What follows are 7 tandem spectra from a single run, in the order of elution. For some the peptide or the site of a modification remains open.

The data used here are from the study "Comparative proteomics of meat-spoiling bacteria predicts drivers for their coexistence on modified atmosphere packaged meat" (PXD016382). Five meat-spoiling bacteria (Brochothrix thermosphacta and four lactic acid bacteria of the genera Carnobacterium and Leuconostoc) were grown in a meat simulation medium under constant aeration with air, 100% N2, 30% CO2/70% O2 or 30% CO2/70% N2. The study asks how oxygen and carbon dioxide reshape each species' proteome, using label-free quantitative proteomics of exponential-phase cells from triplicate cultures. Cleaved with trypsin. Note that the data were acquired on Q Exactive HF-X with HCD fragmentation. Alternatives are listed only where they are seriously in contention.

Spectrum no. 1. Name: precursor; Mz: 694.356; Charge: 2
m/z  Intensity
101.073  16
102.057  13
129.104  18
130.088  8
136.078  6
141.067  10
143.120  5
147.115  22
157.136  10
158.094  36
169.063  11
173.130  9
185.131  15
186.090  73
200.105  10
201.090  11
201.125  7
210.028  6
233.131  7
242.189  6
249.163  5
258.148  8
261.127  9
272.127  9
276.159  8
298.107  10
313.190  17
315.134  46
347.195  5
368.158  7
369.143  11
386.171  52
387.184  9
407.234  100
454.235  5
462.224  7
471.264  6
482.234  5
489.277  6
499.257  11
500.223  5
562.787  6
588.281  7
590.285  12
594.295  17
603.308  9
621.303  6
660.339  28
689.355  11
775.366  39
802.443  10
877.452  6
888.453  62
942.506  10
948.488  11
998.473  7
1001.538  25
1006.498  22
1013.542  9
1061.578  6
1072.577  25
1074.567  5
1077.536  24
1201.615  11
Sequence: NAEAILDGNNVEK via the M+1 peak - 70% or NAEAIIDGNNVEK via the M+1 peak - 30%
The I/L forms fit the peaks equally well.
Peak annotations, taking the likeliest candidate: 186.090 -> b2 | 888.453 -> y8 | 386.171 -> b4 | 315.134 -> b3 | 775.366 -> y7 | 158.094 -> a2 | 660.339 -> y6 | 1001.538 -> y9 | 1072.577 -> y10 | 147.115 -> y1 | 129.104 -> y1-H2O | 185.131 -> internal-AI | 102.057 -> immonium E | 369.143 -> b4-NH3 | 499.257 -> b5 | 169.063 -> b2-NH3 | 201.090 -> internal-AE | 1201.615 -> y11 | 157.136 -> internal-AI-CO | 298.107 -> b3-NH3 | 272.127 -> internal-AEA | 258.148 -> y2-H2O | 130.088 -> y1-NH3 | 276.159 -> y2 | 368.158 -> b4-H2O | 489.277 -> y4 | 471.264 -> y4-H2O | 482.234 -> b5-NH3

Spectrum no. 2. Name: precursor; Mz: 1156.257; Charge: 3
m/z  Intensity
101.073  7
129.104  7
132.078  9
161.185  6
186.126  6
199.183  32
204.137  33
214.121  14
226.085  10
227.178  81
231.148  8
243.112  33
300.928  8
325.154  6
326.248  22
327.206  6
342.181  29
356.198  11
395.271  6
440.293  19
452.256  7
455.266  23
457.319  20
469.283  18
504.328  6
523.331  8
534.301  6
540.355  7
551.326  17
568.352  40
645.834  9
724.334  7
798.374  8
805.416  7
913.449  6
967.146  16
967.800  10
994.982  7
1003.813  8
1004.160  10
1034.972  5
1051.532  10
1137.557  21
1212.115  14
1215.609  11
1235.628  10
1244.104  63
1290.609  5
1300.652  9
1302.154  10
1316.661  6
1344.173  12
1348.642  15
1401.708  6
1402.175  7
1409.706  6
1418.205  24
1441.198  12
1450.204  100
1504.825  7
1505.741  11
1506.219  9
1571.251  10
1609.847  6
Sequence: ILVNQPDSIGGVGDIYTDAM[Oxidation]RPSLTLGTGSW[Dioxidation]GK - 35% or other - 65%
Peak annotations: 1450.204 -> y28(2+) | 227.178 -> b2 | 1244.104 -> y24(2+) | 568.352 -> b5 | 243.112 -> internal-NQ | 204.137 -> y2 | 199.183 -> a2 | 342.181 -> internal-VNQ | 1418.205 -> y28-CH4SO(2+) | 455.266 -> internal-LVNQ | 326.248 -> b3 | 1137.557 -> y21(2+) | 440.293 -> b4 | 551.326 -> b5-NH3 | 214.121 -> internal-VN | 1212.115 -> y24-CH4SO(2+) | 1441.198 -> y28-H2O(2+) | 1344.173 -> y26(2+) | 1505.741 -> y29-NH3(2+) | 1215.609 -> y23(2+) | 1051.532 -> y19(2+) | 1235.628 -> y12 | 1571.251 -> y30(2+) | 1300.652 -> y25(2+) | 724.334 -> y7 | 129.104 -> y1-H2O | 101.073 -> immonium Q | 994.982 -> y18(2+) | 540.355 -> a5 | 805.416 -> y15(2+) | 186.126 -> y2-H2O | 913.449 -> y17(2+) | 327.206 -> internal-LVN | 1609.847 -> y15 | 325.154 -> y6-H2O(2+) | 1401.708 -> y27(2+)

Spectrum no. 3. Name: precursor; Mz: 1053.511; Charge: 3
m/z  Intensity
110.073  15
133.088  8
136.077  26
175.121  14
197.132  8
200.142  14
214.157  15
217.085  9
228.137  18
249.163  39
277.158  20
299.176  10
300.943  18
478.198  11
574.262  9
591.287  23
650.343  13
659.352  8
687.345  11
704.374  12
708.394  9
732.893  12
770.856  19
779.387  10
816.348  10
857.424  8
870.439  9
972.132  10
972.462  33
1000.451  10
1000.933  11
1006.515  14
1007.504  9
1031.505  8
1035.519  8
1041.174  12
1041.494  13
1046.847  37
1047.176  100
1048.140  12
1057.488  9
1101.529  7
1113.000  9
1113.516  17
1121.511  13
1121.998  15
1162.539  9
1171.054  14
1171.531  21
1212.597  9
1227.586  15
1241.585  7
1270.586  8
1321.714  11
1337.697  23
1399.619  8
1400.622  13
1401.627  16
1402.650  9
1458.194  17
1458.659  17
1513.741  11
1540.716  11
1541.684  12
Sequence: IYENALLVEITENDPSDQPTVNEM[Oxidation]NHR via the M+1 peak - 70% or IYENALLVEITEN[Deamidated]DPSDQPTVNEM[Oxidation]NHR - 20%
The 1 Da shift has two readings: isotope or deamidation.
Peak annotations, taking the likeliest candidate: 1047.176 -> precursor-H2O(3+) | 249.163 -> a2 | 136.077 -> immonium Y | 591.287 -> b5 | 277.158 -> b2 | 770.856 -> y13(2+) | 1113.516 -> y9 | 110.073 -> immonium H | 1227.586 -> y21(2+) | 1171.054 -> y20(2+) | 175.121 -> y1 | 1121.511 -> y19(2+) | 704.374 -> b6 | 478.198 -> internal-YENA | 687.345 -> b6-NH3 | 1540.716 -> y13 | 1513.741 -> y26-H2O(2+) | 816.348 -> y6 | 1000.451 -> y17(2+) | 299.176 -> internal-NAL | 1113.000 -> y19-NH3(2+) | 574.262 -> b5-NH3 | 1162.539 -> y20-NH3(2+) | 1241.585 -> y10

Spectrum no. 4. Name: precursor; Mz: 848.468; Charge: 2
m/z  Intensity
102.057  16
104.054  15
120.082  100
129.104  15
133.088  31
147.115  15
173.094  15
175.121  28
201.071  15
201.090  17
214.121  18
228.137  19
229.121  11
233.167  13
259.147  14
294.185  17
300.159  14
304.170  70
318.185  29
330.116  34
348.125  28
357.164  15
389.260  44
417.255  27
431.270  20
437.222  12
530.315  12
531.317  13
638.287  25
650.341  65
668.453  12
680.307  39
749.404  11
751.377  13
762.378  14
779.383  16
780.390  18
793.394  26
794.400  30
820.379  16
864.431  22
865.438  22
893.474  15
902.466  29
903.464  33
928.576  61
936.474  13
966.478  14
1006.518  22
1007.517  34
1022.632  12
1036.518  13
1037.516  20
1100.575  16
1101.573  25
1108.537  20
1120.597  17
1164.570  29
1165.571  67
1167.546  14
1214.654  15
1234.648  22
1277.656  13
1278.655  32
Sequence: VGFILGAADVISEM[Oxidation]QK via the M+2 peak - 75% or other - 25%
Peak annotations: 120.082 -> immonium F | 304.170 -> b3 | 1165.571 -> y11 13C | 389.260 -> a4 | 1278.655 -> y12 13C | 1164.570 -> y11 | 318.185 -> internal-GFI | 417.255 -> b4 | 638.287 -> y5 | 1101.573 -> y11-CH4SO 13C | 431.270 -> internal-GFIL | 1037.516 -> y9 13C | 102.057 -> immonium E | 1100.575 -> y11-CH4SO | 104.054 -> immonium M | 147.115 -> y1 | 129.104 -> a2 | 1036.518 -> y9 | 1277.656 -> y12 | 751.377 -> y6

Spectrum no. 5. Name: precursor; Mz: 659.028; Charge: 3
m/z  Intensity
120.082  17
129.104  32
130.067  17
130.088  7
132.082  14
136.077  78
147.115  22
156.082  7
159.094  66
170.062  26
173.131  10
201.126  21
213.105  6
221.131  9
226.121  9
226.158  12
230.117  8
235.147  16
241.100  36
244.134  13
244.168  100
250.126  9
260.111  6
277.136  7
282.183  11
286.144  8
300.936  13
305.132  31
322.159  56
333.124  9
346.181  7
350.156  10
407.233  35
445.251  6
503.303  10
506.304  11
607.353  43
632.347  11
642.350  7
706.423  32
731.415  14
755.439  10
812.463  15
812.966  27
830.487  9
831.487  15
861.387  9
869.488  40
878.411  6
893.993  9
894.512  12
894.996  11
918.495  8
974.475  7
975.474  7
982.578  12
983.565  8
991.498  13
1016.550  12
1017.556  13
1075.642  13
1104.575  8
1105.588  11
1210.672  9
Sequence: WYGLDKDLLYVTVYPK via the M+2 peak - 99%
Peak annotations: 244.168 -> y2 | 136.077 -> immonium Y | 159.094 -> immonium W | 322.159 -> a2 | 607.353 -> y5 | 869.488 -> y7 | 407.233 -> y3 | 706.423 -> y6 | 129.104 -> y1-H2O | 812.966 -> y14(2+) 13C | 147.115 -> y1 | 201.126 -> internal-VT | 812.463 -> y14(2+) | 244.134 -> internal-DK | 991.498 -> b8 | 982.578 -> y8 | 226.158 -> y2-H2O | 506.304 -> y4 | 173.131 -> internal-VT-CO | 350.156 -> b2 | 861.387 -> b7-NH3 | 893.993 -> y15(2+) | 1210.672 -> y10 | 1104.575 -> b9 | 286.144 -> internal-GLD | 130.088 -> y1-NH3 | 975.474 -> b8-NH3 13C | 974.475 -> b8-NH3 | 878.411 -> b7

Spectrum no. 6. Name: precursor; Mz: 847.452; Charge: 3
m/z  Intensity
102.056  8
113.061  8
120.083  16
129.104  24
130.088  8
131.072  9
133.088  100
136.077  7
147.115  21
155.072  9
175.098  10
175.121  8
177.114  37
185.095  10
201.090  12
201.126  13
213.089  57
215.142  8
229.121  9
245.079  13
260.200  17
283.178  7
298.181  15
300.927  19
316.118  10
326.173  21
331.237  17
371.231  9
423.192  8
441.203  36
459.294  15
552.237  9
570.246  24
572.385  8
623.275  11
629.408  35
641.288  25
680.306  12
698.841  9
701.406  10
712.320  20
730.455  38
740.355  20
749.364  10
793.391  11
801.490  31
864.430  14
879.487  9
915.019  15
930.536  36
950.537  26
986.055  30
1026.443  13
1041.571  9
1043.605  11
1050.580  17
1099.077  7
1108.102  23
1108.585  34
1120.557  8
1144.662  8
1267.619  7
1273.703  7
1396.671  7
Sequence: [Delta:H(2)C(2)]-EGLDEAAANELKETLEATGAAVALK - 90%
Peak annotations: 213.089 -> b2 | 730.455 -> y8 | 441.203 -> b4 | 930.536 -> y10 | 629.408 -> y7 | 801.490 -> y9 | 986.055 -> y20(2+) | 950.537 -> y19(2+) | 641.288 -> b6 | 129.104 -> y1-H2O | 570.246 -> b5 | 1108.102 -> y22(2+) | 326.173 -> b3 | 147.115 -> y1 | 712.320 -> b7 | 740.355 -> b14-H2O(2+) | 331.237 -> y3 | 1050.580 -> y21(2+) | 260.200 -> y2 | 915.019 -> y18(2+) | 298.181 -> a3 | 245.079 -> internal-DE | 201.126 -> internal-LD-CO | 1026.443 -> b10 | 201.090 -> internal-EA | 1043.605 -> y11 | 623.275 -> b6-H2O | 701.406 -> y14(2+) | 185.095 -> a2 | 316.118 -> internal-DEA | 749.364 -> b14(2+) | 371.231 -> internal-ELK | 229.121 -> internal-LD | 698.841 -> b13(2+) | 879.487 -> y17(2+) | 552.237 -> b5-H2O | 1041.571 -> y21-H2O(2+) | 423.192 -> b4-H2O | 102.056 -> immonium E | 130.088 -> y1-NH3 | 572.385 -> y6 | 1144.662 -> y12 | 215.142 -> internal-TL | 1273.703 -> y13 | 1396.671 -> b13 | 1099.077 -> y22-H2O(2+) | 1267.619 -> b12

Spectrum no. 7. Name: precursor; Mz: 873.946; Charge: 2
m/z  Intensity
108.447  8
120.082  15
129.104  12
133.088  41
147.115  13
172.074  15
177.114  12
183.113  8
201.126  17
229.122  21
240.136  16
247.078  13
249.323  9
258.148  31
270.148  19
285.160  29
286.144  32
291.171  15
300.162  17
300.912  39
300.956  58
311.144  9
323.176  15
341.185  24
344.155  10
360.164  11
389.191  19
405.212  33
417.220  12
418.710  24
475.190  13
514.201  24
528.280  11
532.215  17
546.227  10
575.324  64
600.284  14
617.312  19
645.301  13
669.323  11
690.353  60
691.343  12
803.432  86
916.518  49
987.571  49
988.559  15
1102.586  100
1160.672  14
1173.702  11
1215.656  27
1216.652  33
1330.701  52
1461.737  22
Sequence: GN[Deamidated]LMDIDAIIDGLNSGK - 75% or other - 25%
Peak annotations: 1102.586 -> y11 | 803.432 -> y8 | 575.324 -> y6 | 690.353 -> y7 | 1330.701 -> y13 | 916.518 -> y9 | 987.571 -> y10 | 1216.652 -> y12 13C | 405.212 -> y4 | 286.144 -> b3 | 258.148 -> a3 | 285.160 -> internal-GLN | 1215.656 -> y12 | 514.201 -> b5-H2O | 1461.737 -> y14 | 229.122 -> internal-N[Deamidated]L | 532.215 -> b5 | 300.162 -> internal-IDA | 201.126 -> internal-N[Deamidated]L-CO | 291.171 -> y3 | 247.078 -> internal-MD | 645.301 -> b6 | 475.190 -> internal-N[Deamidated]LMD | 147.115 -> y1 | 129.104 -> y1-H2O | 360.164 -> internal-N[Deamidated]LM